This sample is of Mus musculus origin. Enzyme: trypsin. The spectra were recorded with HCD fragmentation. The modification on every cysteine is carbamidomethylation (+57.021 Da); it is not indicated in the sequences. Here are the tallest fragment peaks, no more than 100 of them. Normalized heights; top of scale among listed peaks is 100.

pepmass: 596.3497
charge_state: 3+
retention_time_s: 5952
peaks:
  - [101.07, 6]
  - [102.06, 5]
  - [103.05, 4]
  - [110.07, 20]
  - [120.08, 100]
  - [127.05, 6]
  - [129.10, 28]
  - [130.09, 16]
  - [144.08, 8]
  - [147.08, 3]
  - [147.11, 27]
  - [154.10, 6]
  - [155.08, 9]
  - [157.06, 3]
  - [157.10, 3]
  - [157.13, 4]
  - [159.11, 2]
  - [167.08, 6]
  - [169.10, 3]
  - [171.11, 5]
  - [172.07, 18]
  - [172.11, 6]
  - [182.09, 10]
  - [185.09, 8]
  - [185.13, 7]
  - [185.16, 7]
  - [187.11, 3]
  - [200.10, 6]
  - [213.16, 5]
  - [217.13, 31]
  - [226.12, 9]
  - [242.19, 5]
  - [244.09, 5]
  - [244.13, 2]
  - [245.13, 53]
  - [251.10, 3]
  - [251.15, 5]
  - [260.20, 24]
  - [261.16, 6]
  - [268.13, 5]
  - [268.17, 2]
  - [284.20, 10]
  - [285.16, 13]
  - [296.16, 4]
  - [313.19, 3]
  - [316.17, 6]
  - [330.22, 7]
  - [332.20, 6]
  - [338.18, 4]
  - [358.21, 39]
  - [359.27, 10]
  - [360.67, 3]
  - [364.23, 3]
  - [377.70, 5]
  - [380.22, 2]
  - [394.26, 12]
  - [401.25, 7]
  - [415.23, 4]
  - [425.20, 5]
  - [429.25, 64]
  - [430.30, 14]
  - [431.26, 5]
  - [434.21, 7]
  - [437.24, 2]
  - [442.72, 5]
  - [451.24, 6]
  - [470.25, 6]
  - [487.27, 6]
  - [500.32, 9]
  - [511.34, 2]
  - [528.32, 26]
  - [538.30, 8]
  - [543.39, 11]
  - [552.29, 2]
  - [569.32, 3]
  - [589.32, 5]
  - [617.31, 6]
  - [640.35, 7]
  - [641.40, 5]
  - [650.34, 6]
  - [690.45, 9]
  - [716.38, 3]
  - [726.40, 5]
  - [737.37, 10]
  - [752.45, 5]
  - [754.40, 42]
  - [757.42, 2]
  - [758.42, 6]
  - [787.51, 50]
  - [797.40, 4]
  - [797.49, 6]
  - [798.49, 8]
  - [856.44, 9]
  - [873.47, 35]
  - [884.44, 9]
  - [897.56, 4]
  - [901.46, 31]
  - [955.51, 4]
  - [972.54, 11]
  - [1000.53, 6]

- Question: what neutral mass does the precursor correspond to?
  M = (m/z − 1.00728) × 3 = 1786.027 Da.

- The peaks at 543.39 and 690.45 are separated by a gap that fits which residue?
  The gap is 147.06, which matches phenylalanine (F), residue mass 147.07.

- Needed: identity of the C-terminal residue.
  Lysine, i.e. K.

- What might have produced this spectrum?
  NGLQRANFVPFIAVLK, firm

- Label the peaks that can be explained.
    147.11 y(1) +K
  260.20 y(2) +L
  359.27 y(3) +V
  430.30 y(4) +A
  543.39 y(5) +I
  690.45 y(6) +F
  787.51 y(7) +P
  394.26 y(7)^2+
  172.07 b(2) +NG
  285.16 b(3) +L
  569.32 b(5) +QR
  640.35 b(6) +A
  754.40 b(7) +N
  377.70 b(7)^2+
  901.46 b(8) +F
  451.24 b(8)^2+
  1000.53 b(9) +V
  129.10 y(1)-H2O
  130.09 y(1)-NH3
  242.19 y(2)-H2O
  268.13 b(3)-NH3
  552.29 b(5)-NH3
  737.37 b(7)-NH3
  884.44 b(8)-NH3
  442.72 b(8)-NH3^2+
  144.08 a(2)
  726.40 a(7)
  873.47 a(8)
  972.54 a(9)
  157.13 int(IA-CO)
  171.11 int(GL)
  185.13 int(IA)
  185.16 int(VL-CO)
  213.16 int(VL)
  217.13 int(PF-CO)
  245.13 int(PF)
  261.16 int(FI)
  284.20 int(IAV)
  332.20 int(FIA)
  358.21 int(PFI)
  429.25 int(PFIA)
  431.26 int(FIAV)
  470.25 int(QRAN)
  528.32 int(PFIAV)
  641.40 int(PFIAVL)
  101.07 immonium Q
  120.08 immonium F

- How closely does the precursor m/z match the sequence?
  The theoretical value, m/z 596.3491, yields a relative error of +1.1 ppm.

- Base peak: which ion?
  Peak at m/z 120.08, assigned immonium F: the immonium ion of phenylalanine.

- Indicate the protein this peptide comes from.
  AFG1-like ATPase (Afg1l, Q3V384), residues 254 to 269.

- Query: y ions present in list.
  y1, y2, y3, y4, y5, y6 and y7.